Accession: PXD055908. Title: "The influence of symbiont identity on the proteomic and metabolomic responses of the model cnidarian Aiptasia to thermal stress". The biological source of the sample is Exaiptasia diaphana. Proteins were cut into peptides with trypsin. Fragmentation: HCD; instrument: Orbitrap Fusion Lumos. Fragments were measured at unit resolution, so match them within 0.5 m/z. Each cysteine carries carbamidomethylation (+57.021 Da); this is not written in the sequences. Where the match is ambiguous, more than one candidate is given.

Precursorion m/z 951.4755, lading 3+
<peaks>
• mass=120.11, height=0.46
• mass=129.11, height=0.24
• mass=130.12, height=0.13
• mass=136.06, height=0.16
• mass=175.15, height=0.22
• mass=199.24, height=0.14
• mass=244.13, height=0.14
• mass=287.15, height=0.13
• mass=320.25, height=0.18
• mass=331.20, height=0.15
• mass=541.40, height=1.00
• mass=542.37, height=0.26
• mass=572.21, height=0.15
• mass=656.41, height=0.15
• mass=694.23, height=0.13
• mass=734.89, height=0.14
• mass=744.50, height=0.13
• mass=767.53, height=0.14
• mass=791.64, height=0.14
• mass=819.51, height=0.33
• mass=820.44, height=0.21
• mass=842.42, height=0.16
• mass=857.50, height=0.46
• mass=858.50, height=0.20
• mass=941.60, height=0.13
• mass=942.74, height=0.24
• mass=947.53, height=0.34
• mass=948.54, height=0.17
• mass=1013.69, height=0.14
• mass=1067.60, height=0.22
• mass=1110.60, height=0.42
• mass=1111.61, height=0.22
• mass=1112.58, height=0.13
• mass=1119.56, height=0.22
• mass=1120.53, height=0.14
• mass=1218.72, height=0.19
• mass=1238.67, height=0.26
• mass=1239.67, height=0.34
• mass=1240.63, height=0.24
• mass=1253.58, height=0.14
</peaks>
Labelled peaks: 175.15 (y1); 331.20 (y3); 541.40 (y5); 656.41 (y6); 819.51 (y7); 947.53 (y8); 1110.60 (y9); 1238.67 (y10); 857.50 (b8); 1067.60 (b10); 1239.67 (b12); 694.23 (b13++); 199.24 (a2); 120.11 (Imm-F); 136.06 (Imm-Y); 542.37 (y5 iso1); 820.44 (y7 iso1); 858.50 (b8 iso1); 948.54 (y8 iso1); 1111.61 (y9 iso1); 1240.63 (b12 iso1)
Ranking:
  ILSDRGTNPLGDFEVQYQYDPIGVR [very high]
Mods: none
Elemental formula: C127H194N34O41
Theoretical neutral mass: 2851.4141 Da
Bond coverage: 12 of 24
Stretches of unproven order: I1-N8, P9-L10, G11-D12, E14-V15, P21-I22, G23-V24